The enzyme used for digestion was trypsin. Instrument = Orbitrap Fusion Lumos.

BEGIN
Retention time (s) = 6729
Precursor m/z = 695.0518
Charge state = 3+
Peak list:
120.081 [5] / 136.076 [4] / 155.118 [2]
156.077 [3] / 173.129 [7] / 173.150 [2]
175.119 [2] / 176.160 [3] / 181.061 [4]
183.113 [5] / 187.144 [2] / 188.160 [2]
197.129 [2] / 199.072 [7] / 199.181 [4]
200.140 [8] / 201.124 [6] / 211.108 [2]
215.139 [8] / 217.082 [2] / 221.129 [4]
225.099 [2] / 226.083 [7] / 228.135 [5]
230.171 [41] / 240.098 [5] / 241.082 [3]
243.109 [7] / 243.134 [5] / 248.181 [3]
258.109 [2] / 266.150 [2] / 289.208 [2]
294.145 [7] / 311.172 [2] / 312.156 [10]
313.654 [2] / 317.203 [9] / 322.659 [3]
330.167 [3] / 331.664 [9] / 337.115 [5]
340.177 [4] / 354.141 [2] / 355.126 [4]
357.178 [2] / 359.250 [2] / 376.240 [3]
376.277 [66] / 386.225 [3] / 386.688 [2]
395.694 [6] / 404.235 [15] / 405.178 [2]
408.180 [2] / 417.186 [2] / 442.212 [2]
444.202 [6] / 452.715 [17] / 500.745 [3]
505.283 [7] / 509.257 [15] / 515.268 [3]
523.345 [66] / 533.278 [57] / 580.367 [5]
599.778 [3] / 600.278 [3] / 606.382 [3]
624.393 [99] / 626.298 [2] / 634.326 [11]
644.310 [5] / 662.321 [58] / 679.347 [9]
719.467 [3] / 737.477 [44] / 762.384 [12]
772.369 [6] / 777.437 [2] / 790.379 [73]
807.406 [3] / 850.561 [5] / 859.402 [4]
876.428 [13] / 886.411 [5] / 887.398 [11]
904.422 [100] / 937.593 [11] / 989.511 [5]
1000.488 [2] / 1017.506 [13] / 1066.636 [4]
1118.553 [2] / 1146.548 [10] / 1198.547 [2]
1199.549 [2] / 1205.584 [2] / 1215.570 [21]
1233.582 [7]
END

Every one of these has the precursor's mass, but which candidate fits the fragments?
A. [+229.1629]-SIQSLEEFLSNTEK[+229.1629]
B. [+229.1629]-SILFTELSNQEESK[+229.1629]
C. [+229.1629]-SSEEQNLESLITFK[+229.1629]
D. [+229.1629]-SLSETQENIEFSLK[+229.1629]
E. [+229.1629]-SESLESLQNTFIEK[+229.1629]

Choose C, [+229.1629]-SSEEQNLESLITFK[+229.1629]. Looking at matched b and y ions, we get 2 for A, 2 for B, 16 for C, 3 for D and 3 for E.

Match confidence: 99%
Labelled peaks: 120.081 (immonium F) | 173.129 (internal SL-CO) | 183.113 (internal SL-H2O) | 187.144 (internal IT-CO) | 197.129 (internal IT-H2O) | 199.072 (internal SE-H2O) | 200.140 (internal NL-CO) | 201.124 (internal SL) | 215.139 (internal IT) | 217.082 (internal SE) | 228.135 (internal NL) | 230.171 (cleaved tag) | 240.098 (internal EQ-H2O) | 243.109 (internal QN) | 243.134 (internal LE) | 258.109 (internal EQ) | 289.208 (a1) | 312.156 (internal LES-H2O) | 317.203 (b1) | 330.167 (internal LES) | 357.178 (internal NLE) | 359.250 (y1-NH3) | 376.240 (a2) | 376.277 (y1) | 386.225 (b2-H2O) | 404.235 (b2) | 505.283 (a3) | 515.268 (b3-H2O) | 523.345 (y2) | 533.278 (b3) | 606.382 (y3-H2O) | 624.393 (y3) | 634.326 (a4) | 644.310 (b4-H2O) | 662.321 (b4) | 719.467 (y4-H2O) | 737.477 (y4) | 762.384 (a5) | 772.369 (b5-H2O) | 790.379 (b5) | 850.561 (y5) | 876.428 (a6) | 886.411 (b6-H2O) | 887.398 (b6-NH3) | 904.422 (b6) | 937.593 (y6) | 989.511 (a7) | 1000.488 (b7-NH3) | 1017.506 (b7) | 1066.636 (y7) | 1118.553 (a8) | 1146.548 (b8) | 1205.584 (a9) | 1215.570 (b9-H2O) | 1233.582 (b9)